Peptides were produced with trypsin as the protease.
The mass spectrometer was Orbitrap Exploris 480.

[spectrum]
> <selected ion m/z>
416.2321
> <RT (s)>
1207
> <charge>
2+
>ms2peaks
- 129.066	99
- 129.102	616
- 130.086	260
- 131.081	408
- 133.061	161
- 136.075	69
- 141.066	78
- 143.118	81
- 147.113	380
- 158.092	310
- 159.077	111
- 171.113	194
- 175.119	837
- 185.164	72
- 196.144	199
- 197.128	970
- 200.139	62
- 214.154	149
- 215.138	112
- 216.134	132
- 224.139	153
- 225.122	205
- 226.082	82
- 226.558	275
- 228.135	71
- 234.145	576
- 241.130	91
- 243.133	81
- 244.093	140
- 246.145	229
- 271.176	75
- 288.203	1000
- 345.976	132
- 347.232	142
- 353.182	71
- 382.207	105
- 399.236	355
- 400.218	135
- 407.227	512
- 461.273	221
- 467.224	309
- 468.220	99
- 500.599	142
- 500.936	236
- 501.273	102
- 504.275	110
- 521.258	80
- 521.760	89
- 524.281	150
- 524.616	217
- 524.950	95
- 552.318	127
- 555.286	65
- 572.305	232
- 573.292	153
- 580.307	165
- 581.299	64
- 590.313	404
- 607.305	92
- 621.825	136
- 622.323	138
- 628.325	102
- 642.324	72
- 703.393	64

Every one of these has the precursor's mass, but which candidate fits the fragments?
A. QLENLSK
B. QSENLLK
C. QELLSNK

Answer A: QLENLSK. Matching b and y ions: 6 for A, 2 for B and 3 for C.

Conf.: confident
Fragment matches: y1-H2O 129.102, y2 234.145, precursor-H2O^2 407.227, y5 590.313, y1 147.113, b4-H2O 467.224, y1-NH3 130.086, y5-H2O 572.305, y4 461.273, b2-NH3 225.122, b5-H2O 580.307, y5-NH3 573.292, b2-H2O 224.139, a2 214.154, y3 347.232, y2-H2O 216.134, b3-H2O 353.182, b5-NH3 581.299, y6 703.393